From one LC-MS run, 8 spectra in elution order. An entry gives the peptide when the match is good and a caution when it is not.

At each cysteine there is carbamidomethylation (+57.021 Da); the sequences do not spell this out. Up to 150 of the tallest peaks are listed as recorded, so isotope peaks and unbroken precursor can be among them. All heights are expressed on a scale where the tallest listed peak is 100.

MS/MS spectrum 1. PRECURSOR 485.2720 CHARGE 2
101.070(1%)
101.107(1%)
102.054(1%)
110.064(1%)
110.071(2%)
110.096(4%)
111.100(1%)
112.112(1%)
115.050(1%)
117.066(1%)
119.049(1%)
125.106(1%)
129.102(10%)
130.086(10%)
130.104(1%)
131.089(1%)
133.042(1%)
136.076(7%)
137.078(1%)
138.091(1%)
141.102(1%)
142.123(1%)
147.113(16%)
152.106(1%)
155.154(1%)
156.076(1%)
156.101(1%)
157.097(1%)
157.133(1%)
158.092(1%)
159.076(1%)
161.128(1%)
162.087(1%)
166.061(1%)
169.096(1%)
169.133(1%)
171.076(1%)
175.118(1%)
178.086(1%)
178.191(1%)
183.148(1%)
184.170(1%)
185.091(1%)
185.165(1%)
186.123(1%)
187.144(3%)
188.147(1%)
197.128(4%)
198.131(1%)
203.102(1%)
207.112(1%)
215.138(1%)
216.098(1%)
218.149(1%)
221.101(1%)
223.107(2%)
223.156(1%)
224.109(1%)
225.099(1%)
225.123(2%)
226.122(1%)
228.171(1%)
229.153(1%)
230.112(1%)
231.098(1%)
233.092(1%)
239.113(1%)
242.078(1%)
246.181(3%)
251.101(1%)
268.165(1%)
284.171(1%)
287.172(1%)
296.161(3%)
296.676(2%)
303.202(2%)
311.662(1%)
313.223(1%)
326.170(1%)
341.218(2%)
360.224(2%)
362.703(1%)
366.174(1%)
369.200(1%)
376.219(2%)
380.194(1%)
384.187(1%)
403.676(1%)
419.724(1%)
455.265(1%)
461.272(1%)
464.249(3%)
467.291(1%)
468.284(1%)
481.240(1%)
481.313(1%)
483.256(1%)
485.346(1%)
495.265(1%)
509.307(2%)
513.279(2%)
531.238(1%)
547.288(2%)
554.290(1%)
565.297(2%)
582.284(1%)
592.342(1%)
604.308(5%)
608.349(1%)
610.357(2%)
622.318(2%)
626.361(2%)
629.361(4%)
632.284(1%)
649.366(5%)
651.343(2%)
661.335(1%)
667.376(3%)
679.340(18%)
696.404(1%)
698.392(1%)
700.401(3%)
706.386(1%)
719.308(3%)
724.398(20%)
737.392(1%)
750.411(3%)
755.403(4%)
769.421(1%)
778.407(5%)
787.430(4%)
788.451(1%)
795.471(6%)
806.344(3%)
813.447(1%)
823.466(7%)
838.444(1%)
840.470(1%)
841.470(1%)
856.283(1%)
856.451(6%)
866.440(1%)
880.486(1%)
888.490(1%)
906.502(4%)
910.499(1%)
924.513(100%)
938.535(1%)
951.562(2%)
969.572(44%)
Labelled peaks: y1 +K at 147.113, y3 +TQ at 376.219, y4 +H at 513.279, y5 +L at 626.361, y6 +E at 755.403, y7 +T at 856.451, b2 +LT at 215.138, y1-H2O at 129.102, y1-NH3 at 130.086, y4-H2O at 495.265, y5-H2O at 608.349, y6-H2O at 737.392, y6-H2O²⁺ at 369.200, y7-H2O at 838.444, y7-H2O²⁺ at 419.724, b2-H2O at 197.128, b3-H2O at 326.170, a2 at 187.144, immonium Q at 101.070, immonium K at 101.107, immonium E at 102.054, immonium H at 110.071, y1-H2O isotope at 130.104, y1-NH3 isotope at 131.089, a2 isotope at 188.147, b2-H2O isotope at 198.131
Rank 1: LTELHTQK 90%
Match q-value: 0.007
Precursor neutral mass: 968.529 Da

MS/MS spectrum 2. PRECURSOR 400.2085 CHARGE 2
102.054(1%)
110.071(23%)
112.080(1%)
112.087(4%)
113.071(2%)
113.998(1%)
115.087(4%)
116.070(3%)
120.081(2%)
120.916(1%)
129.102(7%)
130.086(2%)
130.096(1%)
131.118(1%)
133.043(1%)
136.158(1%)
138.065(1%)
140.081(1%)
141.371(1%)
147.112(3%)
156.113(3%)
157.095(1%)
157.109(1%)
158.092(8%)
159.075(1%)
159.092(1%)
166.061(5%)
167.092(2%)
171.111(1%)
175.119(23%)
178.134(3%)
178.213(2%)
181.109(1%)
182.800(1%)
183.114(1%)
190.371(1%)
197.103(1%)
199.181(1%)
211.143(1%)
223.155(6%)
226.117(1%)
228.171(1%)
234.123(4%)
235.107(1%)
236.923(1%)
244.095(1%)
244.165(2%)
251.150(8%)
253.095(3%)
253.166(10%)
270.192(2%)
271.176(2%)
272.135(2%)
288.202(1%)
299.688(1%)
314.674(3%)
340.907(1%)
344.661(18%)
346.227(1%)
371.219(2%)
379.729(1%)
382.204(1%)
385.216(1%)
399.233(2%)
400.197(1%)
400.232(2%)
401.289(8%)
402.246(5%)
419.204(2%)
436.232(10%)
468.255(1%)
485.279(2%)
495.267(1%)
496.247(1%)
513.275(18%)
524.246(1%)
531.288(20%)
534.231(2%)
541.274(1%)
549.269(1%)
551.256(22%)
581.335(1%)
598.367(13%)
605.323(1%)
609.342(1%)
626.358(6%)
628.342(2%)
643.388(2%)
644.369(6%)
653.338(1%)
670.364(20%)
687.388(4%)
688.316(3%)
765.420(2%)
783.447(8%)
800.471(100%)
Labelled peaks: -
Rank 1: no confident match
Precursor neutral mass: 798.402 Da

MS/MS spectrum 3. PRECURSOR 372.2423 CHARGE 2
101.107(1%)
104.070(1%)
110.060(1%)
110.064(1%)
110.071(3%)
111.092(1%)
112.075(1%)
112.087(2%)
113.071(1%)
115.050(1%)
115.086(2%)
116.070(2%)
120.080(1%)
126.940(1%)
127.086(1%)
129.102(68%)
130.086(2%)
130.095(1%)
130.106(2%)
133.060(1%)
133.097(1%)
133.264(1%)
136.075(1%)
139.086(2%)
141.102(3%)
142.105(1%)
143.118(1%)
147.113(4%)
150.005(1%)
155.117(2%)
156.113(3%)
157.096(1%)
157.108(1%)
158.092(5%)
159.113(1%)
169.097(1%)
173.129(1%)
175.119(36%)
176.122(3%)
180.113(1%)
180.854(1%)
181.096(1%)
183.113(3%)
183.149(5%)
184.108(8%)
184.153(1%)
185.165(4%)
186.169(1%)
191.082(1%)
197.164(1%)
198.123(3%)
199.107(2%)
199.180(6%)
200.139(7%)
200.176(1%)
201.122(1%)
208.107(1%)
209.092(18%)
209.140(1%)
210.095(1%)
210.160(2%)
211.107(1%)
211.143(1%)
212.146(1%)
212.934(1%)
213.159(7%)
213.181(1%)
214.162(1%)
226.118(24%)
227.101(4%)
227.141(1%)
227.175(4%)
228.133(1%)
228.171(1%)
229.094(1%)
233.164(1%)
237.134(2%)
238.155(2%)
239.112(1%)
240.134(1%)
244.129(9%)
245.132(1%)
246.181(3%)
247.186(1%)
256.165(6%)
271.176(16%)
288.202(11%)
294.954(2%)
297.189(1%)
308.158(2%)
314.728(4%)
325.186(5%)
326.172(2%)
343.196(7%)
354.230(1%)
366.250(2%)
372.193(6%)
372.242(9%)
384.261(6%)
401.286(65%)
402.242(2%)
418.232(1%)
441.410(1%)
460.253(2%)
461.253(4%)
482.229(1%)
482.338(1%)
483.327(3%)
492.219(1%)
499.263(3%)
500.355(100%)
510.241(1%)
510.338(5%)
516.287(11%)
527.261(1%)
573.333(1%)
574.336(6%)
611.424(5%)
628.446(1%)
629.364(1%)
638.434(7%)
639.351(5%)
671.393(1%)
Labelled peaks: -
Rank 1: unknown
Precursor neutral mass: 742.470 Da

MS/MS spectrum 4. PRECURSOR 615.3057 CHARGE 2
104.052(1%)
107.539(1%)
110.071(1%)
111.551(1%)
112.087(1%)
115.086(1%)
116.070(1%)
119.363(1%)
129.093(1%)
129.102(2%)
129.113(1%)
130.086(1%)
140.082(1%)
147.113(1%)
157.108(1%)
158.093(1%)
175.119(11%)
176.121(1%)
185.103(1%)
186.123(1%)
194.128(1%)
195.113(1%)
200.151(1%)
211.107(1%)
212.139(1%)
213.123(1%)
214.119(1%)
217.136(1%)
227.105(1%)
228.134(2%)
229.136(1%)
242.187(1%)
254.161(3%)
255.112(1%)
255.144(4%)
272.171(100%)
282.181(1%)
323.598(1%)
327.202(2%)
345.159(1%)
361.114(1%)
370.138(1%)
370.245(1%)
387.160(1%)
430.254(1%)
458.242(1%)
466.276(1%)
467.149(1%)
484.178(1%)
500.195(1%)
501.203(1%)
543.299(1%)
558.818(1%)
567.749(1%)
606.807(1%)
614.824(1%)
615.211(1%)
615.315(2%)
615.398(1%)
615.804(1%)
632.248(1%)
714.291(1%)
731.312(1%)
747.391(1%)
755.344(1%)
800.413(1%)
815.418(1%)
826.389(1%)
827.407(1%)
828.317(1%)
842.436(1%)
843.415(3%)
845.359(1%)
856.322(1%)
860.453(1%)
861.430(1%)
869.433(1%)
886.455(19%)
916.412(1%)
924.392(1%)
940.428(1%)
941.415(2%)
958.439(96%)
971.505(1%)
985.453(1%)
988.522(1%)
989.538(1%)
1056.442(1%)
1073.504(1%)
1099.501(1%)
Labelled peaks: y1 +R at 175.119, y2 +P at 272.171, y4 +RD at 543.299, b2 +IN at 228.134, b3 +V at 327.202, b4 +M at 458.242, b7 +NDR at 843.415, b8 +D at 958.439, y1-H2O at 157.108, y1-NH3 at 158.093, y2-H2O at 254.161, y2-NH3 at 255.144, y6-NH3 at 755.344, y8-NH3 at 985.453, y9-NH3 at 1099.501, b2-NH3 at 211.107, b7-NH3 at 826.389, b8-H2O at 940.428, b8-NH3 at 941.415, a7 at 815.418, int NV-CO at 186.123, int NV at 214.119, int NVM at 345.159, int MND at 361.114, int DRD at 387.160, int NDRD at 501.203, immonium M at 104.052, immonium R-NH3 at 112.087, immonium R at 129.113, y1 isotope at 176.121, b2 isotope at 229.136
Rank 1: INVMNDRDPR 90%
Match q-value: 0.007
Precursor neutral mass: 1228.597 Da

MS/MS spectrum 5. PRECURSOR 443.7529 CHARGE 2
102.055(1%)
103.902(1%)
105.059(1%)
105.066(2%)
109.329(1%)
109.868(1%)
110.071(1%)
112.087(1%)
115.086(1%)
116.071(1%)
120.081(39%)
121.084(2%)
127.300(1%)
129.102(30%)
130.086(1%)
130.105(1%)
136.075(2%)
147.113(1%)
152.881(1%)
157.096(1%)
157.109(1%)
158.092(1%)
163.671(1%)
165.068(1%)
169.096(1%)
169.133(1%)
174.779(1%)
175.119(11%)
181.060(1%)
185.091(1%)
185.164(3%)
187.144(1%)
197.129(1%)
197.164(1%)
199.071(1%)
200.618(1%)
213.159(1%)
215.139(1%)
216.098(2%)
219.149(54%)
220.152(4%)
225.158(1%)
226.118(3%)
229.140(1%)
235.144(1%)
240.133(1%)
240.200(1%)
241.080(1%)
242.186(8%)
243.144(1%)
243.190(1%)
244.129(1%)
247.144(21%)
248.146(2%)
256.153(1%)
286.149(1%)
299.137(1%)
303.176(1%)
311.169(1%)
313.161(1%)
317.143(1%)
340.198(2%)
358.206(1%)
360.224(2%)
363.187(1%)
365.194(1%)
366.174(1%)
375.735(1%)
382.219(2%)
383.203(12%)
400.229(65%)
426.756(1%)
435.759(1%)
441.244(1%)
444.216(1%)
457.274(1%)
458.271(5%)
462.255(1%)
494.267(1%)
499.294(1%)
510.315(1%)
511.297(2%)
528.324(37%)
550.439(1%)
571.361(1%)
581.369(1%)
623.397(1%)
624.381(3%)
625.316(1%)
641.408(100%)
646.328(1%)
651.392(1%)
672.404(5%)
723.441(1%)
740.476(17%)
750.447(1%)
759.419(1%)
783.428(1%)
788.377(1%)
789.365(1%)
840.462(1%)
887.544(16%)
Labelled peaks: -
Rank 1: none found
Precursor neutral mass: 885.491 Da

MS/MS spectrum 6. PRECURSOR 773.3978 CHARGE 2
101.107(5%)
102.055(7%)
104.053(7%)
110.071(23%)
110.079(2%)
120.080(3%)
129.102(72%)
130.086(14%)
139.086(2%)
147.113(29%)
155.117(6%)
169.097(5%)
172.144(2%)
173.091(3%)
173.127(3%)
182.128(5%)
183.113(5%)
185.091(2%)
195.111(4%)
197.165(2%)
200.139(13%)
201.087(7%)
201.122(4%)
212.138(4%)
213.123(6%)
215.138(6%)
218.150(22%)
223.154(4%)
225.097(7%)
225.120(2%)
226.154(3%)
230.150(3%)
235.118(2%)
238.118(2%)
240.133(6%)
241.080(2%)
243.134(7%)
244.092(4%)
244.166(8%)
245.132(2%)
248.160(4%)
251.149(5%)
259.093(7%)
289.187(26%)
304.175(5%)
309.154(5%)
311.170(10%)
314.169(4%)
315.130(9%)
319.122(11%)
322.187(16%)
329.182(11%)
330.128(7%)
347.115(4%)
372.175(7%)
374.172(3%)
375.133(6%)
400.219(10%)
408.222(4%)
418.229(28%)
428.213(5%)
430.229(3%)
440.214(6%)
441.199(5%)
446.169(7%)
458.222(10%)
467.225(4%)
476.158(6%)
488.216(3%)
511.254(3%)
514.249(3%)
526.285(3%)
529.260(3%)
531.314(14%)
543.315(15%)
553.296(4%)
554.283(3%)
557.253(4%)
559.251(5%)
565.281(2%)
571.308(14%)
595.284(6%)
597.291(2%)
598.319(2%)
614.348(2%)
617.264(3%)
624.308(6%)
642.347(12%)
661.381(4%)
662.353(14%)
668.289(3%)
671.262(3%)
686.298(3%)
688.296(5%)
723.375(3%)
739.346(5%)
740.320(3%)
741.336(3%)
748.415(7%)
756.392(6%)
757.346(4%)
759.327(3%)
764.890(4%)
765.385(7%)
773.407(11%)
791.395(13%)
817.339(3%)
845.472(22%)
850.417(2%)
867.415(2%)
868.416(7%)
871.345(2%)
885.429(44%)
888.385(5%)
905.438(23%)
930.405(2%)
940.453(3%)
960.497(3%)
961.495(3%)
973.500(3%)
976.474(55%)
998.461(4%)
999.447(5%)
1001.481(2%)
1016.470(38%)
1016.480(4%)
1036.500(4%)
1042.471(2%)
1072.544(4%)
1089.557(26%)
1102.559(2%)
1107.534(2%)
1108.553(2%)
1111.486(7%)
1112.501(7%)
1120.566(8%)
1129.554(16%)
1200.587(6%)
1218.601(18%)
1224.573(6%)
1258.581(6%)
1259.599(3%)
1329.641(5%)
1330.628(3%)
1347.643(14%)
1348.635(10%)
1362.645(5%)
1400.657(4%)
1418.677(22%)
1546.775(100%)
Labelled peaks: -
Rank 1: unassigned
Precursor neutral mass: 1544.781 Da

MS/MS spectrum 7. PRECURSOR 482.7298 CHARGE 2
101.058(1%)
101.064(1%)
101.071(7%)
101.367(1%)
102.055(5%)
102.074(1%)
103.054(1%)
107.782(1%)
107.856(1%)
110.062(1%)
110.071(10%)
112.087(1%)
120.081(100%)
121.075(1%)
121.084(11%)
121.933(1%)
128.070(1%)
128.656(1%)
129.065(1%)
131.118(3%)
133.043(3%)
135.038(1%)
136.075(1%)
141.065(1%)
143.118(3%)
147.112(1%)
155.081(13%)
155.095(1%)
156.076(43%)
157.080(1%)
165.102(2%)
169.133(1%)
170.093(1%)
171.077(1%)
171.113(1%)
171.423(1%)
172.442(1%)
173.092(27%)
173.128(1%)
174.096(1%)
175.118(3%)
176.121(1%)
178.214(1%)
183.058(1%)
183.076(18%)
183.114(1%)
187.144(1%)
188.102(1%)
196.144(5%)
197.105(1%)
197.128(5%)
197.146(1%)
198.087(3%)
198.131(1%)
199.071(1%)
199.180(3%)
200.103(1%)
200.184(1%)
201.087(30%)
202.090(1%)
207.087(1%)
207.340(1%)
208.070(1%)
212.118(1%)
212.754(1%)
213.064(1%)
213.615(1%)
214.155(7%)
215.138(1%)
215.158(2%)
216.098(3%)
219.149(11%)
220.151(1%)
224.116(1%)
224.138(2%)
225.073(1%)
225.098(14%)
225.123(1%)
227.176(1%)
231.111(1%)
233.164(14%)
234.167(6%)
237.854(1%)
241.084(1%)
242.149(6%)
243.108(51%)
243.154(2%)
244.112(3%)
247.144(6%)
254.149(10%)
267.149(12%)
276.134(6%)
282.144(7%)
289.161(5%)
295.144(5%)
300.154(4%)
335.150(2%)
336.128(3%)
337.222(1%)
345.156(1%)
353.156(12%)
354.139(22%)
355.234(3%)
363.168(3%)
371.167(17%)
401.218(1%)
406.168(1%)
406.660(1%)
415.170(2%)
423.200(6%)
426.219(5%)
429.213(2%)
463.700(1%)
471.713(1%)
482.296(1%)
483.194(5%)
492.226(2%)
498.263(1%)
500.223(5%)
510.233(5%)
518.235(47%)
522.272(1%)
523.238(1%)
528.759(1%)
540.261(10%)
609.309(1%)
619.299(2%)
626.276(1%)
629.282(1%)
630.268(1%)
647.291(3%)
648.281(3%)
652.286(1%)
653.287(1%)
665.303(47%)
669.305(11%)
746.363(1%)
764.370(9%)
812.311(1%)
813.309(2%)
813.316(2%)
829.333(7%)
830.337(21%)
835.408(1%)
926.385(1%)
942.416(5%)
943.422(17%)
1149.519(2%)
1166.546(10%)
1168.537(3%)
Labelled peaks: -
Rank 1: unidentified
Precursor neutral mass: 963.445 Da

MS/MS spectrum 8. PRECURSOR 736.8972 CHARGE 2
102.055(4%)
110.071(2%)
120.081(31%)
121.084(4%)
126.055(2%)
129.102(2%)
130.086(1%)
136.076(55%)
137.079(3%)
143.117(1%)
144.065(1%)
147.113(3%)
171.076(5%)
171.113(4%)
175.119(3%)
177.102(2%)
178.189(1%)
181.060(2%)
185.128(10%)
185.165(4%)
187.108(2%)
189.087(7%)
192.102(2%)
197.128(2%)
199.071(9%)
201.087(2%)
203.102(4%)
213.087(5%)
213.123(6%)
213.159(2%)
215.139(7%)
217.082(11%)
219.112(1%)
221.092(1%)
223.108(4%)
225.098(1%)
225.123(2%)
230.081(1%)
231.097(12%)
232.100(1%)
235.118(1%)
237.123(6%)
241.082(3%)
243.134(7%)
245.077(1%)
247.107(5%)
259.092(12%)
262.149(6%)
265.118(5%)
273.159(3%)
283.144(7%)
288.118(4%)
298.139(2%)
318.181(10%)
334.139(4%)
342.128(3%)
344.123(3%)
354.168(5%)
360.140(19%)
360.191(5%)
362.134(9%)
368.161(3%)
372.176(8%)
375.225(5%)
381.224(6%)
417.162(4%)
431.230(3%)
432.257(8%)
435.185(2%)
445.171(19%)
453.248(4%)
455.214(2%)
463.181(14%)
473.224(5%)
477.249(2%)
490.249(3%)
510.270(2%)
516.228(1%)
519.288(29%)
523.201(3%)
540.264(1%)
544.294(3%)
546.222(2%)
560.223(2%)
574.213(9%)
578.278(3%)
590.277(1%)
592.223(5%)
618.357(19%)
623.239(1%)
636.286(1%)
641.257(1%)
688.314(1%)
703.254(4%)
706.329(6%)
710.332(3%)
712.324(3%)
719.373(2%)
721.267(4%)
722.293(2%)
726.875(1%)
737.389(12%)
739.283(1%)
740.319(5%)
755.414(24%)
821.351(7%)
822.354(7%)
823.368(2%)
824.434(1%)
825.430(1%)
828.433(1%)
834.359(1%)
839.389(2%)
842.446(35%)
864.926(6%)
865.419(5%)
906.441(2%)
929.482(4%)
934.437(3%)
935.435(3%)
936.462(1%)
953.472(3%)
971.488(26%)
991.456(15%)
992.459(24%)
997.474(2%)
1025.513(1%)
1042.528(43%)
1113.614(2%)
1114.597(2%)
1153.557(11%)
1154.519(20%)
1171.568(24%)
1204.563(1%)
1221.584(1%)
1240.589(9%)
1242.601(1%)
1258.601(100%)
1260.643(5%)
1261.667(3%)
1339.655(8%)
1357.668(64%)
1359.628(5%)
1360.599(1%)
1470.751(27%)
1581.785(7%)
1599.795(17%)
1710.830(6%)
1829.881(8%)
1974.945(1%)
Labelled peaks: -
Rank 1: no confident match
Precursor neutral mass: 1471.780 Da

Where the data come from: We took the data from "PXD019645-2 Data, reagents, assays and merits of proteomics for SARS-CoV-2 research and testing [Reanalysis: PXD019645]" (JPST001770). The study provides deep-scale proteomes of cell lines used in SARS-CoV-2 research (Calu-3, Caco-2, ACE2-transfected A549 and Vero E6) and follows proteome changes in Vero E6 cells on viral infection. It also builds spectral libraries for DIA and PRM assays of SARS-CoV-2 proteins. Enzymatic digestion was performed using trypsin. The peptides were measured on Orbitrap Fusion Lumos.